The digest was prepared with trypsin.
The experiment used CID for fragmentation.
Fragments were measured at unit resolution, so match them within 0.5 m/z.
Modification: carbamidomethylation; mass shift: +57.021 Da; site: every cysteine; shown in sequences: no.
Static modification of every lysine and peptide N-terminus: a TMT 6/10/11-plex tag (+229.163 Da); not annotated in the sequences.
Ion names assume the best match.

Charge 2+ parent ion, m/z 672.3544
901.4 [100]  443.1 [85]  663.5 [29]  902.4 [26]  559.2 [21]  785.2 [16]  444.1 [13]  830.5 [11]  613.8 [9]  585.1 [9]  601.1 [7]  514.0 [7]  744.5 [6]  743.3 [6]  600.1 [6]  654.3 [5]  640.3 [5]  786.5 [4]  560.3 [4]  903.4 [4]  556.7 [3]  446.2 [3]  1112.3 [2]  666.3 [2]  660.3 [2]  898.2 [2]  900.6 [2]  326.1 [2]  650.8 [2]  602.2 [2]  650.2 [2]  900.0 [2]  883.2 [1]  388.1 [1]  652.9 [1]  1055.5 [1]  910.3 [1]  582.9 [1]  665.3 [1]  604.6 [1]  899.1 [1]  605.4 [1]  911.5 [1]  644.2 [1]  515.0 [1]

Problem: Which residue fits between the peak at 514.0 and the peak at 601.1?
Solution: The residue mass of serine (S) is 87.0, which matches the gap of 87.1.

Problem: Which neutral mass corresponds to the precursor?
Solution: 1342.694 Da, i.e. (m/z − 1.00728) × 2.

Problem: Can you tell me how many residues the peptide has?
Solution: Its length is 13 residues.

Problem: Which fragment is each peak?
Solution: y6+ = 443.1; y6+ 13C = 444.1; b2+ = 446.2; y7+ = 514.0; y7+ 13C = 515.0; b3+ = 559.2; b3+ 13C = 560.3; y8+ = 601.1; y8+ 13C = 602.2; precursor-H2O++ = 663.5; b5+ = 743.3; y10+ = 785.2; b6+ = 830.5; b7+ = 901.4; b7+ 13C = 902.4; b10+ = 1112.3

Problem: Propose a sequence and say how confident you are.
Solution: SELPSSAPGGGGV
Probability: 99%
Lower-ranked matches: n/a

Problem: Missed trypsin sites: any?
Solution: Count: 0.